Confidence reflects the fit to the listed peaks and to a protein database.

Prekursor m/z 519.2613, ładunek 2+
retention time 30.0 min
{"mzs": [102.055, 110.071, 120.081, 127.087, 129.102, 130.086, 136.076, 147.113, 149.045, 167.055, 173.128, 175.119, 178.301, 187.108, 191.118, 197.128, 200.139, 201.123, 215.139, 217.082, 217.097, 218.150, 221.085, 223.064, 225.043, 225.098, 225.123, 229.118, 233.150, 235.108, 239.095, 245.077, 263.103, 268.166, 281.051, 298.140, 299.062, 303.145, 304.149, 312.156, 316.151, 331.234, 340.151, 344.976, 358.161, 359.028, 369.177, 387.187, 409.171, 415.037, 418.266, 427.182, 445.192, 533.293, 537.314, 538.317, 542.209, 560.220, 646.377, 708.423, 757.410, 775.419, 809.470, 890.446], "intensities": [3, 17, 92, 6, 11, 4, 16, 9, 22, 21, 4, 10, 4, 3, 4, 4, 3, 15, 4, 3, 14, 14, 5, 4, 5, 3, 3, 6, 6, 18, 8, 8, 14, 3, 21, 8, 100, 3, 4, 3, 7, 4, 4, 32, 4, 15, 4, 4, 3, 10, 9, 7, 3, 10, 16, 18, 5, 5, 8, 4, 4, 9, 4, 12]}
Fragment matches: 102.055 is E immonium | 120.081 is F immonium | 129.102 is y1-H2O | 130.086 is y1-NH3 | 147.113 is y1 | 200.139 is y2-H2O | 201.123 is y2-NH3 | 218.150 is y2 | 235.108 is a2 | 263.103 is b2 | 298.140 is int. LDS-H2O | 316.151 is int. LDS | 331.234 is y3 | 340.151 is int. DEL-H2O | 358.161 is int. DEL | 387.187 is int. DSIA | 418.266 is y4 | 445.192 is int. ELDS | 533.293 is y5 | 646.377 is y6 | 757.410 is y7-H2O | 775.419 is y7 | 890.446 is y8
Peptide call: FDELDSIAK [99%]
Modifications: none
Formula: C46H72N10O17
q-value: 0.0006
From protein: vesicle-fusing ATPase (O3P69_012984, A0AAW0TRK6)
Species: Scylla paramamosain
Observed mass: 1036.508 Da
Specificity: one end was not made by the enzyme
Residues whose order the peaks leave open: none

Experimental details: The sample analysed here came from Scylla paramamosain. Enzymatic digestion was performed using trypsin. Instrument used: Orbitrap Fusion Lumos. Fragmentation used: HCD.